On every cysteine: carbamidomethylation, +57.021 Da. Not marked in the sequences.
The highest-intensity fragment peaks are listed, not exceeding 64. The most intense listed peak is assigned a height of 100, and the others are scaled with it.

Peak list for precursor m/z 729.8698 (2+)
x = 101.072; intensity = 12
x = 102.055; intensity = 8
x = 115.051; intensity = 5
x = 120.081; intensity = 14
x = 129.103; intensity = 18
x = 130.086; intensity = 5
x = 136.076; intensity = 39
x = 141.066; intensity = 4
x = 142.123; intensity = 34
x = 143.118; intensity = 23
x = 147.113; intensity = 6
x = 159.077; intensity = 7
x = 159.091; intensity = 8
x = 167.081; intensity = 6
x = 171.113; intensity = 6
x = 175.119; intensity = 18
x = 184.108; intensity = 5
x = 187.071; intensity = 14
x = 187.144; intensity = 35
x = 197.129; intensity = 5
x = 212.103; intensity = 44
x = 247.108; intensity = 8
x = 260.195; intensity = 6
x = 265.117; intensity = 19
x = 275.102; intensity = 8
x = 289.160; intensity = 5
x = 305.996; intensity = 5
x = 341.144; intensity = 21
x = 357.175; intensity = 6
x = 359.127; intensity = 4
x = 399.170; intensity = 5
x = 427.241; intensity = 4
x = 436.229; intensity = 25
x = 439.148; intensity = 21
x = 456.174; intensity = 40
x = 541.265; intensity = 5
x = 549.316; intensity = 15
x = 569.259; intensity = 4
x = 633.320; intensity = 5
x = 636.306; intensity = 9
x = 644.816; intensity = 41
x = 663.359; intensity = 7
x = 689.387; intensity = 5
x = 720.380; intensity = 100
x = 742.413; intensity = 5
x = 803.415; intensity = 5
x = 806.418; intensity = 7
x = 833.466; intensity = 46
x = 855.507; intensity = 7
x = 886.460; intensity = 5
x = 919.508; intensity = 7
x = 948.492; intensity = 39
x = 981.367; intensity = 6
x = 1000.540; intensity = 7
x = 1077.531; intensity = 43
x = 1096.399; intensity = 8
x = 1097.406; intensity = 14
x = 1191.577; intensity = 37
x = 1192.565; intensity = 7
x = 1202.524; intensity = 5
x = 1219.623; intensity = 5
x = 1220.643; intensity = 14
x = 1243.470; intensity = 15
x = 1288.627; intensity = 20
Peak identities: y6+ (720.380); y7+ (833.466); internal PN (212.103); y9+ (1077.531); y11++ (644.816); internal PNED (456.174); y8+ (948.492); y10+ (1191.577); y3+ (436.229); a2+ (143.118); internal PNE (341.144); y11+ (1288.627); y1+ (175.119); y4+ (549.316); imm(F) (120.081); y11-NH3++ (636.306); imm(E) (102.055); y5+ (663.359); b2+ (171.113); y2+ (289.160); internal PN-CO (184.108); internal PNEDI (569.259)
Top candidate: GIPNEDIGNIFNR (prob. 0.99)
Molecular formula: C63H99N19O21; Measured neutral mass: 1457.725 Da; Residues the ladder does not order: G1-I2

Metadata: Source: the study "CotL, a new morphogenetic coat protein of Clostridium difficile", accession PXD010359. Material from Clostridioides difficile 630 was analysed. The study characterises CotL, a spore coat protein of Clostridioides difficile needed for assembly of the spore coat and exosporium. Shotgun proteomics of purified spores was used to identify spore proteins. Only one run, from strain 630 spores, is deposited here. Peptides were produced with trypsin as the protease. Instrument used: Q Exactive HF. Fragmentation used: HCD.